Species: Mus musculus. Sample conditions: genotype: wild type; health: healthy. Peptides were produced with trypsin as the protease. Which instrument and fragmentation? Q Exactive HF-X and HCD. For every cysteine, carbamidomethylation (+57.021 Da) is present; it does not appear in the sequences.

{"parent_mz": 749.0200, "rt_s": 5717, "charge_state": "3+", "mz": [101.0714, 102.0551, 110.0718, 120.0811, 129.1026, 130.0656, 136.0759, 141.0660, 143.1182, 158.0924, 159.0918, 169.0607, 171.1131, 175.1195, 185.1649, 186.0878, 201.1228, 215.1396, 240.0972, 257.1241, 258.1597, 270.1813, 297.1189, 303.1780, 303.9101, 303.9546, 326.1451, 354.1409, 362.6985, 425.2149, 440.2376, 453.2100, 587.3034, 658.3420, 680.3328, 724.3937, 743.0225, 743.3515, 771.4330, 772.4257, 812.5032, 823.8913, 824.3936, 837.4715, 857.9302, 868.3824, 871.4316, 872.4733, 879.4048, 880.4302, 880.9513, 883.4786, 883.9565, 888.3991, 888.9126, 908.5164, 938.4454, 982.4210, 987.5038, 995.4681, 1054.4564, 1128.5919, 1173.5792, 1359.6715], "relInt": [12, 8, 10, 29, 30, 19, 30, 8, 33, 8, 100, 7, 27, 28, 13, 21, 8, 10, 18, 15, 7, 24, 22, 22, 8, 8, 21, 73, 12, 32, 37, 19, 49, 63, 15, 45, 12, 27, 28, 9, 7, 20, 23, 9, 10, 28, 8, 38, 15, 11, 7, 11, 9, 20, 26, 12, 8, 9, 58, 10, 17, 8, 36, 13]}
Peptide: QGAGGVEGTEWWDTLAFHQR, probability 0.99
Mods: none | Elemental formula: C100H141N29O31 | Theoretical neutral mass: 2244.0348 Da | Error: +1.5 ppm | Explained intensity: 64% | Protein: Chondroitin sulfate proteoglycan 4 (Cspg4, Q8VHY0) | Position in protein: 716-735 | Measured neutral mass: 2244.038 Da | Stretches of unproven order: Q1-G2, G4-E7, G8-E10
Assigned peaks:
175.1195	y1
303.1780	y2
440.2376	y3
587.3034	y4
658.3420	y5
771.4330	y6
872.4733	y7
987.5038	y8
1173.5792	y9
1359.6715	y10
680.3328	y10²⁺
823.8913	y13²⁺
186.0878	b2
257.1241	b3
879.4048	y14-H2O²⁺
169.0607	b2-NH3
240.0972	b3-NH3
297.1189	b4-NH3
354.1409	b5-NH3
453.2100	b6-NH3
868.3824	b10-H2O
1054.4564	b11-H2O
101.0714	a1
158.0924	a2
743.0225	parent-H2O³⁺
743.3515	parent-NH3³⁺
215.1396	int TL
102.0551	imm. E
110.0718	imm. H
120.0811	imm. F
159.0918	imm. W
824.3936	y13²⁺ M+1